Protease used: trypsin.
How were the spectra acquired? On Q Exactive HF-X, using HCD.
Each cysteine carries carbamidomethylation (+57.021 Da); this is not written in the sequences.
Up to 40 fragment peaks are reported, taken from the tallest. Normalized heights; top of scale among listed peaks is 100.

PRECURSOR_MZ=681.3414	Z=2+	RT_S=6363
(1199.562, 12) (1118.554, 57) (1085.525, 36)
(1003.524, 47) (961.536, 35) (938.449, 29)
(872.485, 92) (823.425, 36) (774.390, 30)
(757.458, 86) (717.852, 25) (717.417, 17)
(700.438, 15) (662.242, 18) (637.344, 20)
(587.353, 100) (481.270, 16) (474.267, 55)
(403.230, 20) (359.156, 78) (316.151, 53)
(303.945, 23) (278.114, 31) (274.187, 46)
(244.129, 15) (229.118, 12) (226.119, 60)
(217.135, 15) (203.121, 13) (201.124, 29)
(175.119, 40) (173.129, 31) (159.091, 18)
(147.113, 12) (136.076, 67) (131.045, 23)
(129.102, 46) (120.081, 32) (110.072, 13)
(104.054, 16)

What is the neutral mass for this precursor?
Applying (m/z − 1.00728) × 2 yields 1360.668 Da.

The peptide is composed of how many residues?
Residues: 12.

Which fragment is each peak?
y1 +R 175.119, y2 +V 274.187, y3 +E 403.230, y4 +A 474.267, y5 +I 587.353, y6 +I 700.438, y7 +G 757.458, y8 +D 872.485, y9 +M 1003.524, y10 +D 1118.554, b1 +(+43.01)-S 131.045, b2 +L 244.129, b3 +D 359.156, b6 +MDG 662.242, b2-H2O 226.119, internal LD-CO 201.124, internal LD 229.118, imm(M) 104.054

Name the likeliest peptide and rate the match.
(+43.01)-SLDMDGIIAEVR
Conf.: very likely, 90%